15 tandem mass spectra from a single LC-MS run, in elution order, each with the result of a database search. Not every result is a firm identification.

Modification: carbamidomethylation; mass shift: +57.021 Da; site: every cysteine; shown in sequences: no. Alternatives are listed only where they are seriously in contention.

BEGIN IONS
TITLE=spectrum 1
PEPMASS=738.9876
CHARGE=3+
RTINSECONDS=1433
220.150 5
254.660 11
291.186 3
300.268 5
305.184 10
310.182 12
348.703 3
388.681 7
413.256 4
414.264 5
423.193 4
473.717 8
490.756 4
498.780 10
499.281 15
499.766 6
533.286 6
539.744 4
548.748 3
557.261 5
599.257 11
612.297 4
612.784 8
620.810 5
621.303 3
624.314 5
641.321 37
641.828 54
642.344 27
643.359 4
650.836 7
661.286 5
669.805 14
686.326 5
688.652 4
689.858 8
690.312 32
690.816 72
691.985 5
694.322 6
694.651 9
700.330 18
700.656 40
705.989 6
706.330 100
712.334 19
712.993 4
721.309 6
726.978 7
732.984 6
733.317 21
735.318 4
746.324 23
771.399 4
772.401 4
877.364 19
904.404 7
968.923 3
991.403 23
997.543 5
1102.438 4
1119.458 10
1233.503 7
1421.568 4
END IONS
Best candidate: R[Label:13C(6)]R[Label:13C(6)]NS[Phospho]TSSTNQNMFCEER[Label:13C(6)]
Reliability: 0.85
Alternatives: R[Label:13C(6)]R[Label:13C(6)]NST[Phospho]SSTNQNMFCEER[Label:13C(6)] (confidence 0.10)
Modifications: a heavy SILAC label on R1, a heavy SILAC label on R2, phosphorylation on S4 and a heavy SILAC label on R17 | Formula: C63[13C]18H134N31O35PS2 | Share of listed intensity explained: 46% | Bond coverage: 9 of 16 | Measured neutral mass: 2213.941 Da
Fragment annotation for the first candidate: 220.150 b3++, 254.660 b4-H3PO4++, 305.184 b5-H3PO4++, 310.182 y2+, 348.703 b6-H3PO4++, 388.681 b6-H2O++, 499.766 b9-H3PO4++, 539.744 b9-H2O++, 548.748 b9++, 599.257 y4+, 612.784 b10++, 620.810 b11-H3PO4++, 661.286 b11-NH3++, 669.805 b11++, 686.326 b12-H3PO4++, 690.312 b5-NH3+, 706.330 precursor-H3PO4+++, 732.984 precursor-H2O+++, 733.317 precursor-NH3+++, 735.318 b12++, 746.324 y5+, 877.364 y6+, 904.404 b15-H3PO4++, 968.923 b16-H3PO4++, 991.403 y7+, 1102.438 y8-NH3+, 1119.458 y8+, 1233.503 y9+, 1421.568 y11+

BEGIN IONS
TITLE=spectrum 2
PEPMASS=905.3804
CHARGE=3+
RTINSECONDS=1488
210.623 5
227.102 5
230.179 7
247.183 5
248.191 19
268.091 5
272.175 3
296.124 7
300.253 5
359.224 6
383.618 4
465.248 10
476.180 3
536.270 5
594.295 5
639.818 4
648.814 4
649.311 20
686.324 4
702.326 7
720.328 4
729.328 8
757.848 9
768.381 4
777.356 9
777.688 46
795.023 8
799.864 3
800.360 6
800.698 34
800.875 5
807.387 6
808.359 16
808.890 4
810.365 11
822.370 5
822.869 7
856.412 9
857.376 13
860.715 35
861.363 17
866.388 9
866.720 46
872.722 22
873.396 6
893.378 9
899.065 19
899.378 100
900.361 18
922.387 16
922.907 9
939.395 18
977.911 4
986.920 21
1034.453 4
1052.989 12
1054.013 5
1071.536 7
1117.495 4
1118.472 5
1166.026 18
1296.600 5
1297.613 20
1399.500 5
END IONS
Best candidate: ESS[Phospho]PEK[Label:2H(4)]EAEEGCPEK[Label:2H(4)]ESEEGCPK[Label:2H(4)]
Reliability: 0.70
Alternatives: ES[Phospho]SPEK[Label:2H(4)]EAEEGCPEK[Label:2H(4)]ESEEGCPK[Label:2H(4)] (confidence 0.25)
Measured neutral mass: 2713.119 Da
Fragment annotation for the first candidate: 227.102 internal PE, 230.179 y2-H2O+, 248.191 y2+, 359.224 internal PEK[Label:2H(4)], 465.248 y4+, 536.270 y9++, 594.295 y5+, 649.311 y11++, 720.328 y12-H2O++, 729.328 y12++, 757.848 y13++, 777.688 y20+++, 810.365 y7+, 822.370 y14++, 822.869 y14++ isotope, 872.722 precursor-H3PO4+++, 899.378 precursor-H2O+++, 922.387 y16++, 939.395 y8+, 977.911 y17-H2O++, 986.920 y17++, 1052.989 y18++, 1071.536 y9+, 1117.495 y19++, 1166.026 y20++, 1297.613 y11+, 1399.500 b12-H2O+

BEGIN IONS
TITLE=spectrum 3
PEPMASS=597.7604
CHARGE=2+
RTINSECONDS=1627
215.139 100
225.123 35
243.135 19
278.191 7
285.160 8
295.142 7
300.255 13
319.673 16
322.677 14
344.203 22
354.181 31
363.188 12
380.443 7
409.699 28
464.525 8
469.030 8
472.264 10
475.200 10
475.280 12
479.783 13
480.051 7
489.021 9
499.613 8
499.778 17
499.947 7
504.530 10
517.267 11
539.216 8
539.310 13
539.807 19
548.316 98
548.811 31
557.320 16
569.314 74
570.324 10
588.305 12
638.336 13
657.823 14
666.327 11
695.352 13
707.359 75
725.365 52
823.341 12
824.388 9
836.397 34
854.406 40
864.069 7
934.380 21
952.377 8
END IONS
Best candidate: EIESS[Phospho]PQYR[Label:13C(6)]
Reliability: 0.99
Modifications: phosphorylation on S5 and a heavy SILAC label on R9 | Formula: C41[13C]6H74N13O21P | Share of listed intensity explained: 43% | Bond coverage: 5 of 8 | Measured neutral mass: 1193.506 Da
Fragment annotation: 215.139 a2+, 225.123 b2-H2O+, 243.135 b2+, 285.160 y4++, 319.673 y5-H3PO4++, 344.203 y2+, 363.188 y6-H3PO4++, 472.264 y3+, 569.314 y4+, 638.336 y5-H3PO4+, 725.365 y6-H3PO4+, 823.341 y6+, 854.406 y7-H3PO4+, 934.380 y7-H2O+, 952.377 y7+

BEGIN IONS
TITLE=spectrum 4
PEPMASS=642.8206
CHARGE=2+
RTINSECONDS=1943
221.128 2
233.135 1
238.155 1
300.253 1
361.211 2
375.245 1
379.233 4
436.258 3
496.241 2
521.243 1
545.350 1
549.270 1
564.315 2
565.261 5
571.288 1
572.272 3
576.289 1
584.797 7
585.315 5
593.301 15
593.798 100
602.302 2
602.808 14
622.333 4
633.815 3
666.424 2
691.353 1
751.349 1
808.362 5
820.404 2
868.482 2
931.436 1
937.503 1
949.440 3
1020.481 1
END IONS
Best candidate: SR[Label:13C(6)]S[Phospho]SDIVSSVR[Label:13C(6)]
Reliability: 0.65
Alternatives: S[Phospho]R[Label:13C(6)]SSDIVSSVR[Label:13C(6)] (confidence 0.10); SR[Label:13C(6)]SS[Phospho]DIVSSVR[Label:13C(6)] (confidence 0.10)
Measured neutral mass: 1283.627 Da
Fragment annotation for the first candidate: 233.135 b2-NH3+, 436.258 y4-H2O+, 521.243 b5-H3PO4+, 633.815 precursor-H2O++, 666.424 y6+, 868.482 y8+, 937.503 y9-H3PO4+

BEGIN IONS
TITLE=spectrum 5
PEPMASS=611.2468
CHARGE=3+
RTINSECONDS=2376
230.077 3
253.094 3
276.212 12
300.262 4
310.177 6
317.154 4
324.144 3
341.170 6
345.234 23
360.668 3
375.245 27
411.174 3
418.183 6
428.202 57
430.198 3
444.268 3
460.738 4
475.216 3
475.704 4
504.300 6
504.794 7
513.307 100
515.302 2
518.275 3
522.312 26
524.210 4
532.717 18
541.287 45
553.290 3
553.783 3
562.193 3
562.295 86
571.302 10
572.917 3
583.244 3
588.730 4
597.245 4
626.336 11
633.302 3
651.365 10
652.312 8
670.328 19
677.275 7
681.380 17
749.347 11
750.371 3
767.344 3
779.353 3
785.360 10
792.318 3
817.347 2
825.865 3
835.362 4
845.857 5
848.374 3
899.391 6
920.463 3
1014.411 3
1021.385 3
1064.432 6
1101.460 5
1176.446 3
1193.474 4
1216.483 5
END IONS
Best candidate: T[Phospho]PSLHDSDNDELSCR[Label:13C(6)]
Reliability: 0.95
Modifications: phosphorylation on T1 and a heavy SILAC label on R15 | Formula: C62[13C]6H109N22O33PS | Share of listed intensity explained: 36% | Bond coverage: 10 of 14 | Measured neutral mass: 1830.719 Da
Fragment annotation: 317.154 b6-H3PO4++, 324.144 y2-NH3+, 341.170 y2+, 360.668 b7-H3PO4++, 411.174 y3-NH3+, 418.183 b8-H3PO4++, 428.202 y3+, 518.275 b5-H3PO4+, 532.717 b10-H3PO4++, 541.287 y4+, 597.245 b11-H3PO4++, 633.302 b6-H3PO4+, 652.312 y5-H2O+, 670.328 y5+, 677.275 y11++, 767.344 y6-H2O+, 785.360 y6+, 817.347 y14-NH3++, 825.865 y14++, 835.362 b8-H3PO4+, 899.391 y7+, 1064.432 b10-H3PO4+, 1101.460 y9+, 1193.474 b11-H3PO4+, 1216.483 y10+

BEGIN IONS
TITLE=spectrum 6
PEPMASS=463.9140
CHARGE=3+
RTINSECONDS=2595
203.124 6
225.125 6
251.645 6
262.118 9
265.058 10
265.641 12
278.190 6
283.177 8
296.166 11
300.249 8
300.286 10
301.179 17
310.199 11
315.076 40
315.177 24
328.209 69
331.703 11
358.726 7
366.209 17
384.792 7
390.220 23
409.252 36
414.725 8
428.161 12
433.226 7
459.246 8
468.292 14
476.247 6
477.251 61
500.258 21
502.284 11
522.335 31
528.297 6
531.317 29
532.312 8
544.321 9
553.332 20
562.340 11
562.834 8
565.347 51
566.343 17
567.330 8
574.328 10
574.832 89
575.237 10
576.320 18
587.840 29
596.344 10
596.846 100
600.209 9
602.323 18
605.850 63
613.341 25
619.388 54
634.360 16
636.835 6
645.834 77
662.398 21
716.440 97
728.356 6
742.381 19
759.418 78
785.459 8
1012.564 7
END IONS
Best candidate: VSGR[Label:13C(6)]TS[Phospho]PPLLDR[Label:13C(6)]
Reliability: 0.90
Alternatives: VSGR[Label:13C(6)]T[Phospho]SPPLLDR[Label:13C(6)] (confidence 0.10)
Modifications: a heavy SILAC label on R4, phosphorylation on S6 and a heavy SILAC label on R12 | Formula: C43[13C]12H97N18O21P | Share of listed intensity explained: 34% | Bond coverage: 7 of 11 | Measured neutral mass: 1388.720 Da
Fragment annotation for the first candidate: 296.166 y2+, 310.199 y5++, 358.726 y6++, 409.252 y3+, 522.335 y4+, 553.332 y10-H3PO4++, 576.320 b6-H3PO4+, 596.846 y11-H3PO4++, 602.323 y10++, 619.388 y5+, 636.835 y11-H2O++, 645.834 y11++, 716.440 y6+, 785.459 y7-H3PO4+

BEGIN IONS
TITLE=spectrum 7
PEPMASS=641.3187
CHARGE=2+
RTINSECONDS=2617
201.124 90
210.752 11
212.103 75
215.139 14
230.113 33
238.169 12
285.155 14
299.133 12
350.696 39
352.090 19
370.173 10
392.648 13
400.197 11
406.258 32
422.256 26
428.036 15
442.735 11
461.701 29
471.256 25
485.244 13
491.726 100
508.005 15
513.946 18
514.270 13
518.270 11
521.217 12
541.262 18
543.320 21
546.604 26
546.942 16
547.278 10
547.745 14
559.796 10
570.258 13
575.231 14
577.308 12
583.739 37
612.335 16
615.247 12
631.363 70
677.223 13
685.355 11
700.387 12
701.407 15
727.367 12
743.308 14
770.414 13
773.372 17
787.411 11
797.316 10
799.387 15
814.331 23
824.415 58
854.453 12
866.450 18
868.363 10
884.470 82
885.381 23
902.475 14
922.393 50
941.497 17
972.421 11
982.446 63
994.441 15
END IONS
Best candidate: SIVPSS[Phospho]PQPQR[Label:13C(6)]
Reliability: 0.98
Modifications: phosphorylation on S6 and a heavy SILAC label on R11 | Formula: C45[13C]6H87N16O20P | Share of listed intensity explained: 35% | Bond coverage: 3 of 10 | Measured neutral mass: 1280.623 Da
Fragment annotation: 201.124 b2+, 350.696 y6-H3PO4++, 352.090 internal PSS[Phospho], 442.735 y8-H3PO4++, 491.726 y8++, 541.262 y9++, 631.363 y5+, 700.387 y6-H3PO4+, 787.411 y7-H3PO4+, 868.363 y7-NH3+, 884.470 y8-H3PO4+, 982.446 y8+

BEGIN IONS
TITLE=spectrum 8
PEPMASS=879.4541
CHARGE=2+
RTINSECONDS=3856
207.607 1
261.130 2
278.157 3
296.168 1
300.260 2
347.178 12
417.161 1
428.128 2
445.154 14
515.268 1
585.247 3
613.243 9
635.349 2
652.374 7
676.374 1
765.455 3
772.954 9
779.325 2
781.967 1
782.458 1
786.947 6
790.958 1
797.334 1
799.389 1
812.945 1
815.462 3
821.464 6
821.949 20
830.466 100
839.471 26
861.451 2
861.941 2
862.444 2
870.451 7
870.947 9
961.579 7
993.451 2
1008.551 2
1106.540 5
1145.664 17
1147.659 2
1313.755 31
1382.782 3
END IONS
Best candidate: DR[Label:13C(6)]S[Phospho]PAPSPVLPSSSLR[Label:13C(6)]
Reliability: 0.90
Modifications: a heavy SILAC label on R2, phosphorylation on S3 and a heavy SILAC label on R16 | Formula: C59[13C]12H121N22O27P | Share of listed intensity explained: 83% | Bond coverage: 7 of 15 | Measured neutral mass: 1756.894 Da
Fragment annotation: 261.130 b2-NH3+, 278.157 b2+, 347.178 b3-H3PO4+, 417.161 a3+, 428.128 b3-NH3+, 445.154 b3+, 515.268 b5-H3PO4+, 585.247 a5+, 613.243 b5+, 635.349 y6-NH3+, 652.374 y6+, 765.455 y7+, 772.954 y15-H3PO4++, 779.325 b7-H2O+, 797.334 b7+, 812.945 y15-H2O++, 821.949 y15++, 830.466 precursor-H3PO4++, 870.451 precursor-H2O++, 870.947 precursor-NH3++, 961.579 y9+, 993.451 b9+, 1008.551 b10-H3PO4+, 1106.540 b10+, 1145.664 y11+, 1313.755 y13+, 1382.782 y14-H3PO4+

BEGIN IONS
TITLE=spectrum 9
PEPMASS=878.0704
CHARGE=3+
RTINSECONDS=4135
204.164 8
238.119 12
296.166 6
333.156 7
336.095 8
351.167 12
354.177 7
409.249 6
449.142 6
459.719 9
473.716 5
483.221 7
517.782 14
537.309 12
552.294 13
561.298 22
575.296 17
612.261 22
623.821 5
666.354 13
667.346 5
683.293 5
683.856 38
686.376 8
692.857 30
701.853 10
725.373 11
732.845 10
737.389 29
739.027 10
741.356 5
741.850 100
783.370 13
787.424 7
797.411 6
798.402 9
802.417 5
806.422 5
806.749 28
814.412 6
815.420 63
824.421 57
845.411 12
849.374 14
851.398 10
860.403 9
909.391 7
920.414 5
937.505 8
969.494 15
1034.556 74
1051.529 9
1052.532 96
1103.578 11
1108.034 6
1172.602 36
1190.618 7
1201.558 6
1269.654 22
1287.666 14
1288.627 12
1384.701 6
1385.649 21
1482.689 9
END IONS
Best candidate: K[Label:2H(4)]APAGQEEPGT[Phospho]PPSS[Phospho]PLSAEQLDR[Label:13C(6)]
Reliability: 0.99
Modifications: a SILAC label on K1, phosphorylation on T11, phosphorylation on S15 and a heavy SILAC label on R24 | Formula: C98[13C]6H166[2H]4N30O45P2 | Share of listed intensity explained: 70% | Bond coverage: 15 of 23 | Measured neutral mass: 2631.189 Da
Fragment annotation: 204.164 b2+, 296.166 y2+, 336.095 internal PGT[Phospho], 354.177 internal PAGQ, 409.249 y3+, 449.142 internal PPSS[Phospho], 483.221 internal PAGQE, 517.782 y9++, 537.309 y4+, 552.294 y10-H3PO4++, 575.296 b12-H3PO4++, 612.261 internal PAGQEE, 623.821 b13-H3PO4++, 666.354 y5+, 686.376 b7+, 692.857 y13-H3PO4++, 732.845 y13-H2O++, 737.389 y6+, 741.850 y13++, 783.370 y14-H3PO4++, 787.424 a8+, 797.411 b8-H2O+, 815.420 b8+, 824.421 y7+, 845.411 precursor-H3PO4+++, 860.403 y16-H3PO4++, 909.391 y16++, 937.505 y8+, 969.494 b10+, 1034.556 y9+, 1052.532 b11-H3PO4+, 1103.578 y10-H3PO4+, 1190.618 y11-H3PO4+, 1201.558 y10+, 1287.666 y12-H3PO4+, 1385.649 y12+, 1482.689 y13+

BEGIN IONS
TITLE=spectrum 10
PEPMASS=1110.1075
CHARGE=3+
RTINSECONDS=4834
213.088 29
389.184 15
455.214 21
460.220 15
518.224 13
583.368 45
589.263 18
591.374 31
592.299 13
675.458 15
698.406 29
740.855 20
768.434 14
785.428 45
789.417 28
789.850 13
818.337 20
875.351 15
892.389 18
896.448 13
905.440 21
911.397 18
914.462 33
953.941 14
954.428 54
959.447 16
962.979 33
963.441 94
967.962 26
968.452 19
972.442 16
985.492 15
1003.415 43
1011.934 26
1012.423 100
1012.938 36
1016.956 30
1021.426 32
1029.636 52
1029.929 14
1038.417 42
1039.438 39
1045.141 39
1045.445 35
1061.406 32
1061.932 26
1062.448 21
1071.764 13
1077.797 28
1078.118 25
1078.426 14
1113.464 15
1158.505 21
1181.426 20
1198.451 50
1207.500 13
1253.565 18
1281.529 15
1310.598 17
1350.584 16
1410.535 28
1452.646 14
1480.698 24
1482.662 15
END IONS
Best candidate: APYQENDGYCPDLELS[Phospho]DS[Phospho]EAESDGNK[Label:2H(4)]EK[Label:2H(4)]
Reliability: 0.90
Modifications: phosphorylation on S16, phosphorylation on S18, a SILAC label on K26 and a SILAC label on K28 | Formula: C130H188[2H]8N34O62P2S | Share of listed intensity explained: 28% | Bond coverage: 12 of 27 | Measured neutral mass: 3327.301 Da
Fragment annotation: 389.184 internal PYQ, 455.214 internal PDLE, 460.220 b4+, 518.224 internal PYQE, 583.368 y5+, 589.263 b5+, 592.299 y11-H3PO4++, 785.428 y7+, 789.850 y14-H3PO4++, 818.337 b7+, 875.351 b8+, 896.448 y8-H2O+, 914.462 y8+, 985.492 y9+, 1016.956 y18-H3PO4++, 1038.417 b9+, 1181.426 b10-NH3+, 1198.451 b10+, 1281.529 y11+, 1410.535 b12+

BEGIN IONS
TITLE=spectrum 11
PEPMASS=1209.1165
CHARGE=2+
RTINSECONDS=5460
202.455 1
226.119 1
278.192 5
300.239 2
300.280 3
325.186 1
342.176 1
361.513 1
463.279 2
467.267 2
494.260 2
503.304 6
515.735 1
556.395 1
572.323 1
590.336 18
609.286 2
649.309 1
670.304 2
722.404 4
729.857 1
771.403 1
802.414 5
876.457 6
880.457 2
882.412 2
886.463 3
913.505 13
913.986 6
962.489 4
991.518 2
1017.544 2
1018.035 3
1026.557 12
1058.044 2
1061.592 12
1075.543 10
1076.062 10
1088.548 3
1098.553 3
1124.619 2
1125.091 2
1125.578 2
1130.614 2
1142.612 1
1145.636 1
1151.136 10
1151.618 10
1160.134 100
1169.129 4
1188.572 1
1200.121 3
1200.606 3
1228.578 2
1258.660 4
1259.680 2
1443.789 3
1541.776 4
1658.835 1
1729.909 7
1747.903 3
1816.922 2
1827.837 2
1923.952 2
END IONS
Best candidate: APVPEPGLDLSLS[Phospho]PR[Label:13C(6)]PDSPQPR[Label:13C(6)]
Reliability: 0.98
Modifications: phosphorylation on S13, a heavy SILAC label on R15 and a heavy SILAC label on R22 | Formula: C90[13C]12H166N29O36P | Share of listed intensity explained: 74% | Bond coverage: 10 of 21 | Measured neutral mass: 2416.218 Da
Fragment annotation: 226.119 internal PQ, 278.192 y2+, 494.260 b5+, 503.304 y4+, 572.323 y5-H2O+, 590.336 y5+, 609.286 internal PEPGLD, 722.404 y13-H3PO4++, 771.403 y13++, 802.414 y7+, 876.457 b9+, 913.505 y17-H3PO4++, 962.489 y17++, 1026.557 y19-H3PO4++, 1061.592 y9+, 1075.543 y19++, 1076.062 y20-H3PO4++, 1124.619 y21-H3PO4++, 1125.091 y20++, 1130.614 y10-H3PO4+, 1160.134 precursor-H3PO4++, 1200.121 precursor-H2O++, 1200.606 precursor-NH3++, 1228.578 y10+, 1258.660 b13-H3PO4+, 1443.789 y13-H3PO4+, 1541.776 y13+, 1729.909 b17-H3PO4+, 1816.922 b18-H3PO4+, 1923.952 y17+

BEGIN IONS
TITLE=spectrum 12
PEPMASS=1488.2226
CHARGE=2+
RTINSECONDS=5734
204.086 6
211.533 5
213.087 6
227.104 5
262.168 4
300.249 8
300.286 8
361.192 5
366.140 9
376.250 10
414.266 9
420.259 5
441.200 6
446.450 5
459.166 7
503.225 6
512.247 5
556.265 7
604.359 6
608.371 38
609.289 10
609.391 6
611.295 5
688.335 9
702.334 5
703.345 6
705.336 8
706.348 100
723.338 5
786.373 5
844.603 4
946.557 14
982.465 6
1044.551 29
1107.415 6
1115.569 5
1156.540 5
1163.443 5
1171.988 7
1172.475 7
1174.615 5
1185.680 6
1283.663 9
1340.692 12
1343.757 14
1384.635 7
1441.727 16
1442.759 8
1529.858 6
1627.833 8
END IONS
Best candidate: ETSTNGPVSQEAFSVTGPAAPGALPPPS[Phospho]PK[Label:2H(4)]
Reliability: 0.90
Modifications: phosphorylation on S28 and a SILAC label on K30 | Formula: C127H196[2H]4N33O47P | Share of listed intensity explained: 62% | Bond coverage: 10 of 29 | Measured neutral mass: 2974.431 Da
Fragment annotation: 213.087 b2-H2O+, 414.266 y4-H3PO4+, 459.166 internal PPPS[Phospho], 512.247 y4+, 608.371 y6-H3PO4+, 609.289 y5+, 688.335 y6-H2O+, 706.348 y6+, 786.373 b8+, 946.557 y10-H3PO4+, 1044.551 y10+, 1115.569 y11+, 1185.680 y13-H3PO4+, 1283.663 y13+, 1340.692 y14+, 1343.757 y15-H3PO4+, 1441.727 y15+, 1529.858 y17-H3PO4+, 1627.833 y17+

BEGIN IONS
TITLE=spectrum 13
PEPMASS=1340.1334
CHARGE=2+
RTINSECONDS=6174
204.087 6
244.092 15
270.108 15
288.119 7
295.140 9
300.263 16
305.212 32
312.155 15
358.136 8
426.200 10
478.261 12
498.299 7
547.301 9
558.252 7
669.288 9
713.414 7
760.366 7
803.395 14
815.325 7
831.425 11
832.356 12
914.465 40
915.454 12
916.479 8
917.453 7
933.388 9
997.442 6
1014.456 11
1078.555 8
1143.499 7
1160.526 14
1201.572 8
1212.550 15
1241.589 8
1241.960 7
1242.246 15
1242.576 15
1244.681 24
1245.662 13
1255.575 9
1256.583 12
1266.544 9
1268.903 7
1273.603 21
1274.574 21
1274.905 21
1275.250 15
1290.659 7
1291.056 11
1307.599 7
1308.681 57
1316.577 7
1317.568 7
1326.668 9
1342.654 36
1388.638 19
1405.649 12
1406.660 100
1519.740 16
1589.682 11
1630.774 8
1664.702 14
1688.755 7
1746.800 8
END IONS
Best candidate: NENPVDYTVQIPPSTTYAIT[Phospho]PM[Oxidation]K[Label:2H(4)]
Reliability: 0.90
Modifications: phosphorylation on T20, oxidation on M22 and a SILAC label on K23 | Formula: C115H176[2H]4N27O42PS | Share of listed intensity explained: 47% | Bond coverage: 9 of 22 | Measured neutral mass: 2678.252 Da
Fragment annotation: 244.092 b2+, 312.155 internal PVD, 358.136 b3+, 426.200 internal NPVD, 478.261 y4-H3PO4+, 669.288 b6+, 760.366 y6+, 815.325 b7-NH3+, 832.356 b7+, 915.454 y16-H2O++, 933.388 b8+, 1014.456 b9-H2O+, 1143.499 b10-NH3+, 1160.526 b10+, 1212.550 y10+, 1256.583 b11-NH3+, 1273.603 b11+, 1308.681 y12-H3PO4+, 1342.654 y12-CH4SO+, 1388.638 y12-H2O+, 1406.660 y12+, 1519.740 y13+, 1630.774 y14-NH3+

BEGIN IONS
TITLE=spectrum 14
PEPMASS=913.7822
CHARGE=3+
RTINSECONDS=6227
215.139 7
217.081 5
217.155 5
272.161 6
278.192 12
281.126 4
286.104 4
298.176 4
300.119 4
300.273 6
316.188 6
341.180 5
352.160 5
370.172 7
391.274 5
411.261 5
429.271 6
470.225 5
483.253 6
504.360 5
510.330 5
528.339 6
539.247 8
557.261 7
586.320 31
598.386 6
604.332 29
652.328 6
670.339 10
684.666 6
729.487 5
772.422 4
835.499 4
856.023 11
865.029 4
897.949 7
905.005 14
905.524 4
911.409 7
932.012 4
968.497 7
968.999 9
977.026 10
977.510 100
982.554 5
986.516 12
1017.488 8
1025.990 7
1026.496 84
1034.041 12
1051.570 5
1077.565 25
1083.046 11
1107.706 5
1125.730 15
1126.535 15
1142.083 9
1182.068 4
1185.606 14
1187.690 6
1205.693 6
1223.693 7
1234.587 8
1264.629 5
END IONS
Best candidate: LGTSESLPCTAEELSR[Label:13C(6)]S[Phospho]TTELLPR[Label:13C(6)]
Reliability: 0.40
Alternatives: LGTSESLPCTAEELS[Phospho]R[Label:13C(6)]STTELLPR[Label:13C(6)] (confidence 0.30); LGTSESLPCT[Phospho]AEELSR[Label:13C(6)]STTELLPR[Label:13C(6)] (confidence 0.10)
Measured neutral mass: 2738.325 Da
Fragment annotation for the first candidate: 217.081 internal SE, 272.161 b3+, 278.192 y2+, 298.176 internal SLP, 341.180 b4-H2O+, 391.274 y3+, 470.225 b5-H2O+, 504.360 y4+, 557.261 b6-H2O+, 670.339 b7-H2O+, 835.499 y7+, 897.949 y15++, 977.510 y17-H3PO4++, 1017.488 y17-H2O++, 1026.496 y17++, 1034.041 y18-H3PO4++, 1077.565 y19-H3PO4++, 1083.046 y18++, 1142.083 y20-H3PO4++, 1182.068 y20-H2O++, 1185.606 y21-H3PO4++, 1234.587 y21++, 1264.629 y23-H3PO4++

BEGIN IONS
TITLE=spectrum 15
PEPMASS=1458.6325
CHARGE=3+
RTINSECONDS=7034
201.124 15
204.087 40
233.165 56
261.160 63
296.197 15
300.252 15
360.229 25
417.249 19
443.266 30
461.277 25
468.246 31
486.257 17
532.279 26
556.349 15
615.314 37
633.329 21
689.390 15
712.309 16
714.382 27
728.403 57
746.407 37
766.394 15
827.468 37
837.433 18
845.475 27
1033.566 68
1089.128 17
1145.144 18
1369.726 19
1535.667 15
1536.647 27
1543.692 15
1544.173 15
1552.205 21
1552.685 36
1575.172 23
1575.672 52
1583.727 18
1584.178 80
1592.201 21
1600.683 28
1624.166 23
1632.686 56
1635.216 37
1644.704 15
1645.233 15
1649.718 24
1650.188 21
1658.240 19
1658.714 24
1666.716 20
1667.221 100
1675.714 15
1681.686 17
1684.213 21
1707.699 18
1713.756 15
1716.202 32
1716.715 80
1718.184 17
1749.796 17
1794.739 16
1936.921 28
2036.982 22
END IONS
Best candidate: FIVTLDGVPS[Phospho]PPGYMS[Phospho]DQEEDMCFEGM[Oxidation]K[Label:2H(4)]PVNQTAASNK[Label:2H(4)]
Reliability: 0.85
Modifications: phosphorylation on S10, phosphorylation on S16, oxidation on M27, a SILAC label on K28 and a SILAC label on K38 | Formula: C180H271[2H]8N45O69P2S4 | Share of listed intensity explained: 46% | Bond coverage: 10 of 37 | Measured neutral mass: 4372.876 Da
Fragment annotation: 201.124 internal VT, 233.165 a2+, 261.160 b2+, 360.229 b3+, 443.266 b4-H2O+, 461.277 b4+, 556.349 b5-H2O+, 689.390 b6+, 728.403 b7-H2O+, 746.407 b7+, 827.468 b8-H2O+, 837.433 y8+, 845.475 b8+, 1033.566 y10+, 1369.726 y13+, 1535.667 y27-H3PO4++, 1575.672 y27-H2O++, 1584.178 y28-H3PO4++, 1624.166 y28-H2O++, 1707.699 y29-H2O++, 1716.202 y30-H3PO4++, 1716.715 y30-H3PO4++ isotope, 1936.921 y17+

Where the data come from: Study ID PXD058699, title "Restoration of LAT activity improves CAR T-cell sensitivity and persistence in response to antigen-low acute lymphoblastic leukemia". In terms of species, the sample is from Homo sapiens. Recorded for this sample: strain: Jurkat (CD22BBz CAR clone) co-incubated with NALM6; material: cells; time: 15 min co-incubation; extract: phosphopeptides (TiO2 and Fe-NTA enrichment); fraction: high pH fraction 5. The proteins underwent trypsin digestion. Spectra were acquired by HCD fragmentation; the instrument was Q Exactive HF-X.